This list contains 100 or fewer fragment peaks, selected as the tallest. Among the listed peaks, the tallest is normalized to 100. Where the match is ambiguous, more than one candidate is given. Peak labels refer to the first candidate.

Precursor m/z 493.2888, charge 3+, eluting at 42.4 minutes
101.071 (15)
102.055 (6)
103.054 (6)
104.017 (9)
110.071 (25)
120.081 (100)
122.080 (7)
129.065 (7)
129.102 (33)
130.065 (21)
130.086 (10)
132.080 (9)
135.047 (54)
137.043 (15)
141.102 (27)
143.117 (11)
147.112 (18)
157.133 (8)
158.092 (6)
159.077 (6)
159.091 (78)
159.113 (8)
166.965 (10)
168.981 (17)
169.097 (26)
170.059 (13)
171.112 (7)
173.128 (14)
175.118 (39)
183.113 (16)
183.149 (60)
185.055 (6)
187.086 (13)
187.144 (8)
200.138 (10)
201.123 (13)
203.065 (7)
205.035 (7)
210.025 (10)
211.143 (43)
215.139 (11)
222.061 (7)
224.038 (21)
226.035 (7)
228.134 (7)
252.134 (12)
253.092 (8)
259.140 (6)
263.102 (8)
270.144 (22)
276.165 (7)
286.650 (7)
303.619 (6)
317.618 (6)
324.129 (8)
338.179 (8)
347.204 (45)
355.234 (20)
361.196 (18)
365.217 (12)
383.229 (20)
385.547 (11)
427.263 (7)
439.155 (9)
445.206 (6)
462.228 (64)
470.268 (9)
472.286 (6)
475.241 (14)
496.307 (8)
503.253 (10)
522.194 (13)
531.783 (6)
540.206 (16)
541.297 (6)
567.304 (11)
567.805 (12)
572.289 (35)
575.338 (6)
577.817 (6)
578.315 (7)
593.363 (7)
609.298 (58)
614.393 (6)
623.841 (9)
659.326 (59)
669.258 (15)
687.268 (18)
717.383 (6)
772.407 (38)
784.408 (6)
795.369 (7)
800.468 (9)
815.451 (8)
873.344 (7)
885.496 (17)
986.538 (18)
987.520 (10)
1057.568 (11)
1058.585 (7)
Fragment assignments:
175.118: y1
338.179: y2
475.241: y3
572.289: y4
286.650: y4++
659.326: y5
772.407: y6
885.496: y7
986.538: y8
1057.568: y9
577.817: y10++
385.547: y10+++
211.143: b2
593.363: b6
158.092: y1-NH3
183.149: a2
252.134: int. PAT-H2O
270.144: int. PAT
383.229: int. LPAT
110.071: imm(H)
578.315: y10++ isotope
Peptide call: LPLPATLISPHYR (confidence 0.99)
Mods: none
Calculated mass: 1476.8453 Da
Error: -0.5 ppm
Bond coverage: 11 of 12
Observed mass: 1476.845 Da
Order taken from the database: L1-P2

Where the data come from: enzyme=trypsin. Data acquired on Q Exactive HF.